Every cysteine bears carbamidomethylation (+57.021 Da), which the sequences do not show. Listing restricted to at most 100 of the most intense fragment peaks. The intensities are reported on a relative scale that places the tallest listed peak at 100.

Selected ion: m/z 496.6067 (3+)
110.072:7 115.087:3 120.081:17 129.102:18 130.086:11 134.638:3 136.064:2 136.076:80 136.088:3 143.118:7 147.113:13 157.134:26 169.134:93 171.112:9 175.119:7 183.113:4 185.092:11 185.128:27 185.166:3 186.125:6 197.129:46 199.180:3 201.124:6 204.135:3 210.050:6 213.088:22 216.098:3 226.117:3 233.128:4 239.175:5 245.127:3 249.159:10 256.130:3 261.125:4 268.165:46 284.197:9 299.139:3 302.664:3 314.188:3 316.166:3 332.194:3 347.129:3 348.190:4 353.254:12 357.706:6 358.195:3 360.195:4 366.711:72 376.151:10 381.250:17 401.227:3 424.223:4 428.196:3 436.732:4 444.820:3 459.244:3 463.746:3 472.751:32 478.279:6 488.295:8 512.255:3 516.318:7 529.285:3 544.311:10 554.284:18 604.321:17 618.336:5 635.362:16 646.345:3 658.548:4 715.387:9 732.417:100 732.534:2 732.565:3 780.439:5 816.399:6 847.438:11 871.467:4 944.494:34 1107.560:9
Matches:
- PVAIYPDPFRQGK: 99%
Modifications: none | Chemical formula: C70H106N18O18 | Matched intensity: 84% | From protein: Glutamine synthetase (gln-3, Q9U307) | Taxon: Caenorhabditis elegans | Observed mass: 1486.798 Da | Residues whose order the peaks leave open: P1-V2
Fragment assignments:
- 147.113: y1
- 204.135: y2
- 332.194: y3
- 488.295: y4
- 635.362: y5
- 732.417: y6
- 366.711: y6^2
- 847.438: y7
- 424.223: y7^2
- 944.494: y8
- 472.751: y8^2
- 1107.560: y9
- 554.284: y9^2
- 646.345: y11^2
- 197.129: b2
- 268.165: b3
- 381.250: b4
- 544.311: b5
- 129.102: y1-H2O
- 130.086: y1-NH3
- 186.125: y2-H2O
- 618.336: y5-NH3
- 715.387: y6-NH3
- 358.195: y6-NH3^2
- 463.746: y8-H2O^2
- 169.134: a2
- 353.254: a4
- 516.318: a5
- 143.118: internal VA-CO
- 157.134: internal AI-CO
- 171.112: internal VA
- 185.092: internal PD-CO
- 185.128: internal AI
- 213.088: internal PD
- 233.128: internal YP-CO
- 245.127: internal PF
- 261.125: internal YP
- 284.197: internal VAI
- 348.190: internal AIY
- 376.151: internal YPD
- 401.227: internal PFR
- 529.285: internal PFRQ
- 120.081: immonium F
- 136.076: immonium Y

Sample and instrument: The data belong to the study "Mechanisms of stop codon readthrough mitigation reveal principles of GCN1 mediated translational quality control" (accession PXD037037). The study's record names Caenorhabditis elegans and Homo sapiens. The protein sample was treated with trypsin for digestion. Precursors were fragmented using HCD; instrument: Q Exactive HF.